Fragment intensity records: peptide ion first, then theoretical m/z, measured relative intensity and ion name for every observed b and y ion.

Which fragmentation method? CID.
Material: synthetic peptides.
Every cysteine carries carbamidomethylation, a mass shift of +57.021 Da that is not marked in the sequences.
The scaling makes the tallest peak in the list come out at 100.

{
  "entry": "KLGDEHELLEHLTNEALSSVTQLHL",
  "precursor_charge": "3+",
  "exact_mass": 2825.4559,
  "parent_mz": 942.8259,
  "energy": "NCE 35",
  "moz": [269.161, 272.142, 299.208, 340.672, 382.245, 399.229, 405.193, 414.235, 499.287, 510.303, 518.277, 543.277, 582.798, 599.327, 611.351, 651.328, 656.349, 680.336, 707.870, 710.420, 758.394, 763.415, 797.452, 809.379, 815.415, 831.944, 879.936, 884.484, 896.465, 915.455, 922.463, 971.997, 997.568, 1009.549, 1015.513, 1035.547, 1059.029, 1068.605, 1108.563, 1142.600, 1159.087, 1164.589, 1197.647, 1207.122, 1223.116, 1264.635, 1279.658, 1293.146, 1301.648, 1311.690, 1348.188, 1349.688, 1412.738, 1414.733, 1515.780, 1525.822, 1629.823, 1662.881, 1758.866, 1791.924, 1829.903, 1905.008],
  "height": [5, 1, 1, 2, 5, 4, 1, 8, 3, 6, 2, 5, 4, 4, 27, 35, 8, 9, 59, 18, 67, 9, 46, 16, 34, 20, 56, 91, 17, 65, 16, 97, 45, 14, 55, 19, 23, 42, 46, 19, 29, 36, 21, 14, 37, 6, 100, 28, 11, 24, 5, 13, 35, 8, 2, 8, 1, 1, 1, 1, 1, 1],
  "ion": ["y(2)+", "b(5)++", "b(3)+", "b(6)++", "y(3)+", "y(7)++", "b(7)++", "b(4)+", "y(9)++", "y(4)+", "b(9)++", "b(5)+", "b(10)++", "y(11)++", "y(5)+", "b(11)++", "y(12)++", "b(6)+", "b(12)++", "y(6)+", "b(13)++", "y(14)++", "y(7)+", "b(7)+", "b(14)++", "y(15)++", "b(15)++", "y(8)+", "y(16)++", "b(16)++", "b(8)+", "b(17)++", "y(9)+", "y(18)++", "b(18)++", "b(9)+", "b(19)++", "y(10)+", "b(20)++", "y(20)++", "b(21)++", "b(10)+", "y(11)+", "y(21)++", "b(22)++", "y(22)++", "b(23)++", "y(23)++", "b(11)+", "y(12)+", "b(24)++", "y(24)++", "y(13)+", "b(12)+", "b(13)+", "y(14)+", "b(14)+", "y(15)+", "b(15)+", "y(16)+", "b(16)+", "y(17)+"]
}

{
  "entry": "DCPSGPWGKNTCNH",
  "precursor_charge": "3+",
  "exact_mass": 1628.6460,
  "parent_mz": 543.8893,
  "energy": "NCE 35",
  "moz": [156.077, 215.579, 266.103, 270.120, 276.065, 323.124, 373.118, 387.172, 460.150, 493.213, 508.722, 531.198, 550.235, 557.248, 585.759, 600.759, 614.224, 629.275, 645.241, 677.802, 680.774, 737.796, 773.336, 800.303, 830.357, 857.325, 985.420, 1016.437, 1099.463, 1113.489, 1170.511, 1200.510, 1257.543, 1354.596],
  "height": [2, 1, 1, 1, 15, 1, 1, 1, 1, 3, 9, 4, 1, 2, 3, 2, 4, 4, 5, 100, 2, 4, 1, 2, 1, 2, 1, 1, 1, 1, 1, 1, 1, 1],
  "ion": ["y(1)+", "y(3)++", "y(4)++", "y(2)+", "b(2)+", "y(5)++", "b(3)+", "y(6)++", "b(4)+", "b(9)++", "y(8)++", "y(4)+", "b(10)++", "y(9)++", "y(10)++", "b(11)++", "b(6)+", "y(11)++", "y(5)+", "y(12)++", "b(12)++", "b(13)++", "y(6)+", "b(7)+", "y(7)+", "b(8)+", "b(9)+", "y(8)+", "b(10)+", "y(9)+", "y(10)+", "b(11)+", "y(11)+", "y(12)+"]
}

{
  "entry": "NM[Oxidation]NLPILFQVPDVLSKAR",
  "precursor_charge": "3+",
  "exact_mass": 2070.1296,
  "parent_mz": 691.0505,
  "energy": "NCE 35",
  "moz": [231.145, 246.156, 262.086, 287.687, 337.221, 374.251, 376.129, 394.735, 443.261, 461.283, 489.213, 492.795, 556.825, 574.367, 586.265, 630.359, 673.436, 699.349, 743.443, 788.462, 791.969, 812.433, 848.511, 885.515, 905.533, 949.016, 959.502, 979.051, 984.584, 1087.560, 1112.642, 1186.629, 1259.711, 1372.795, 1398.709, 1497.777],
  "height": [1, 1, 4, 1, 1, 1, 4, 1, 6, 8, 10, 3, 3, 2, 1, 6, 3, 2, 3, 1, 100, 4, 14, 15, 49, 1, 1, 2, 10, 1, 1, 1, 1, 1, 1, 1],
  "ion": ["y(4)++", "y(2)+", "b(2)+", "y(5)++", "y(6)++", "y(3)+", "b(3)+", "y(7)++", "y(8)++", "y(4)+", "b(4)+", "y(9)++", "y(10)++", "y(5)+", "b(5)+", "y(11)++", "y(6)+", "b(6)+", "y(13)++", "y(7)+", "y(14)++", "b(7)+", "y(15)++", "y(8)+", "y(16)++", "b(17)++", "b(8)+", "y(17)++", "y(9)+", "b(9)+", "y(10)+", "b(10)+", "y(11)+", "y(12)+", "b(12)+", "b(13)+"]
}

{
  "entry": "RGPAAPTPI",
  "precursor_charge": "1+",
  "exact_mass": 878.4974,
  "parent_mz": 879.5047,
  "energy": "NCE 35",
  "moz": [311.183, 330.202, 382.220, 427.255, 453.257, 498.292, 550.310, 651.357, 666.382, 723.404, 748.410],
  "height": [5, 2, 34, 57, 56, 15, 12, 44, 45, 63, 100],
  "ion": ["b(3)+", "y(3)+", "b(4)+", "y(4)+", "b(5)+", "y(5)+", "b(6)+", "b(7)+", "y(7)+", "y(8)+", "b(8)+"]
}

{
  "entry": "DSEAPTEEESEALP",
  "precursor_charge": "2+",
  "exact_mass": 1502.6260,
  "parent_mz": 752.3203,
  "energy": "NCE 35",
  "moz": [229.155, 300.192, 332.109, 403.146, 429.234, 500.199, 516.266, 601.246, 645.309, 774.352, 859.332, 903.394, 988.374, 1004.442, 1075.406, 1101.495, 1172.532, 1204.449, 1275.486, 1301.574, 1388.570, 1388.606],
  "height": [2, 2, 2, 8, 3, 1, 3, 3, 4, 7, 5, 2, 5, 1, 2, 14, 3, 5, 33, 1, 100, 100],
  "ion": ["y(2)+", "y(3)+", "b(3)+", "b(4)+", "y(4)+", "b(5)+", "y(5)+", "b(6)+", "y(6)+", "y(7)+", "b(8)+", "y(8)+", "b(9)+", "y(9)+", "b(10)+", "y(10)+", "y(11)+", "b(11)+", "b(12)+", "y(12)+", "b(13)+", "y(13)+"]
}

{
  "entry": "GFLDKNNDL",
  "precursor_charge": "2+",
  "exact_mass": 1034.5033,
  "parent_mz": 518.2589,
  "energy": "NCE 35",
  "moz": [205.097, 247.129, 281.155, 302.158, 318.181, 359.672, 361.172, 416.214, 433.208, 452.712, 475.215, 489.748, 561.303, 603.310, 675.346, 718.337, 789.389, 831.421, 904.416, 978.489],
  "height": [41, 11, 1, 1, 28, 1, 3, 75, 11, 100, 7, 6, 3, 18, 6, 89, 16, 80, 37, 1],
  "ion": ["b(2)+", "y(2)+", "b(5)++", "y(5)++", "b(3)+", "y(6)++", "y(3)+", "y(7)++", "b(4)+", "b(8)++", "y(4)+", "y(8)++", "b(5)+", "y(5)+", "b(6)+", "y(6)+", "b(7)+", "y(7)+", "b(8)+", "y(8)+"]
}

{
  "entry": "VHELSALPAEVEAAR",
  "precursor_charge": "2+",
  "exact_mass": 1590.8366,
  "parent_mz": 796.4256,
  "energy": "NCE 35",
  "moz": [237.135, 246.156, 317.193, 366.177, 373.196, 421.722, 424.237, 446.236, 459.756, 478.264, 479.261, 524.277, 545.304, 557.299, 566.293, 637.330, 638.333, 674.347, 678.362, 709.370, 745.384, 746.891, 750.414, 842.437, 847.467, 918.504, 955.521, 1026.558, 1047.547, 1113.590, 1146.615, 1226.674, 1275.658, 1346.695, 1355.717, 1417.732, 1492.775],
  "height": [5, 1, 1, 13, 1, 1, 1, 2, 1, 1, 7, 1, 3, 1, 5, 19, 4, 1, 1, 1, 2, 11, 60, 100, 2, 1, 28, 18, 2, 27, 1, 16, 1, 1, 21, 1, 1],
  "ion": ["b(2)+", "y(2)+", "y(3)+", "b(3)+", "y(7)++", "y(8)++", "b(8)++", "y(4)+", "b(9)++", "y(9)++", "b(4)+", "b(10)++", "y(5)+", "y(11)++", "b(5)+", "b(6)+", "b(12)++", "y(6)+", "y(13)++", "b(14)++", "y(7)+", "y(14)++", "b(7)+", "y(8)+", "b(8)+", "b(9)+", "y(9)+", "y(10)+", "b(10)+", "y(11)+", "b(11)+", "y(12)+", "b(12)+", "b(13)+", "y(13)+", "b(14)+", "y(14)+"]
}

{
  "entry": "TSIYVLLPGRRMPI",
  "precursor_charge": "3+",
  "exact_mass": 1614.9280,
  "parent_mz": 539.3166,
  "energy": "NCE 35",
  "moz": [189.087, 229.155, 302.171, 360.195, 365.213, 413.739, 465.234, 470.281, 516.296, 526.823, 564.303, 576.358, 628.877, 657.889, 672.397, 677.387, 694.398, 714.431, 729.419, 742.924, 757.947, 790.471, 826.472, 939.556, 944.545, 1484.841],
  "height": [4, 1, 3, 1, 1, 8, 4, 9, 2, 10, 2, 34, 1, 100, 1, 2, 1, 77, 1, 2, 7, 1, 1, 1, 1, 1],
  "ion": ["b(2)+", "y(2)+", "b(3)+", "y(3)+", "y(6)++", "y(7)++", "b(4)+", "y(8)++", "y(4)+", "y(9)++", "b(5)+", "y(10)++", "b(11)++", "y(11)++", "y(5)+", "b(6)+", "b(12)++", "y(12)++", "y(6)+", "b(13)++", "y(13)++", "b(7)+", "y(7)+", "y(8)+", "b(9)+", "b(13)+"]
}

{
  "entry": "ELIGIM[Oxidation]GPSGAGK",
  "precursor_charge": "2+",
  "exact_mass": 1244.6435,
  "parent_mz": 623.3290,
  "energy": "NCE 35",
  "moz": [204.134, 243.134, 275.171, 287.153, 332.193, 356.218, 360.671, 413.239, 417.213, 419.225, 445.724, 502.266, 516.278, 526.324, 558.808, 573.299, 673.359, 720.334, 730.380, 827.433, 833.419, 890.440, 914.465, 971.487, 1003.524, 1042.524, 1099.545, 1116.608],
  "height": [5, 11, 2, 1, 6, 5, 4, 7, 4, 1, 17, 100, 12, 13, 3, 70, 11, 100, 4, 1, 12, 81, 3, 1, 12, 8, 3, 1],
  "ion": ["y(2)+", "b(2)+", "y(3)+", "y(7)++", "y(4)+", "b(3)+", "y(8)++", "b(4)+", "y(9)++", "y(5)+", "y(10)++", "y(11)++", "y(6)+", "b(5)+", "y(12)++", "y(7)+", "b(6)+", "y(8)+", "b(7)+", "b(8)+", "y(9)+", "y(10)+", "b(9)+", "b(10)+", "y(11)+", "b(11)+", "b(12)+", "y(12)+"]
}

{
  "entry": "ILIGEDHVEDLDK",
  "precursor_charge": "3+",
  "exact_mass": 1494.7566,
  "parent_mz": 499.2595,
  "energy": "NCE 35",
  "moz": [188.116, 245.629, 310.150, 340.259, 397.281, 428.214, 439.243, 485.727, 503.764, 526.324, 561.277, 619.293, 635.302, 641.350, 675.333, 691.844, 718.362, 778.409, 855.421, 877.478, 970.448, 1006.520, 1099.490, 1121.547, 1156.512],
  "height": [1, 1, 1, 6, 1, 1, 1, 4, 1, 1, 1, 2, 100, 1, 1, 44, 2, 1, 2, 1, 1, 1, 1, 1, 1],
  "ion": ["y(3)++", "y(4)++", "y(5)++", "b(3)+", "b(4)+", "y(7)++", "b(8)++", "y(8)++", "b(9)++", "b(5)+", "b(10)++", "y(5)+", "y(11)++", "b(6)+", "b(12)++", "y(12)++", "y(6)+", "b(7)+", "y(7)+", "b(8)+", "y(8)+", "b(9)+", "y(9)+", "b(10)+", "y(10)+"]
}

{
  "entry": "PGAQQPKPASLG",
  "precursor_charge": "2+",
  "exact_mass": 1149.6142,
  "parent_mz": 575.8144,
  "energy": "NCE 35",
  "moz": [189.123, 226.119, 276.155, 286.674, 335.200, 347.193, 354.177, 354.195, 402.722, 438.240, 444.245, 463.259, 482.236, 527.288, 538.298, 579.289, 669.393, 707.383, 797.452, 804.436, 875.473, 925.510, 962.505, 996.547, 1053.569, 1075.589],
  "height": [3, 12, 3, 1, 1, 1, 31, 31, 1, 5, 43, 2, 77, 1, 31, 1, 100, 35, 6, 1, 11, 4, 9, 6, 6, 1],
  "ion": ["y(2)+", "b(3)+", "y(3)+", "y(6)++", "y(7)++", "y(4)+", "b(4)+", "b(7)++", "b(8)++", "b(9)++", "y(5)+", "y(9)++", "b(5)+", "y(11)++", "b(11)++", "b(6)+", "y(7)+", "b(7)+", "y(8)+", "b(8)+", "b(9)+", "y(9)+", "b(10)+", "y(10)+", "y(11)+", "b(11)+"]
}

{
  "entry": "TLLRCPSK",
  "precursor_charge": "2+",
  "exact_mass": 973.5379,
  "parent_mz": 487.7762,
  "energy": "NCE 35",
  "moz": [147.113, 215.139, 234.145, 246.118, 322.681, 324.168, 328.223, 331.198, 371.207, 380.710, 414.723, 437.252, 484.324, 491.228, 644.355, 647.329, 741.408, 760.413, 828.440, 873.497],
  "height": [11, 32, 4, 1, 3, 1, 3, 17, 6, 39, 6, 20, 1, 1, 29, 34, 3, 100, 53, 1],
  "ion": ["y(1)+", "b(2)+", "y(2)+", "y(4)++", "b(5)++", "y(5)++", "b(3)+", "y(3)+", "b(6)++", "y(6)++", "b(7)++", "y(7)++", "b(4)+", "y(4)+", "b(5)+", "y(5)+", "b(6)+", "y(6)+", "b(7)+", "y(7)+"]
}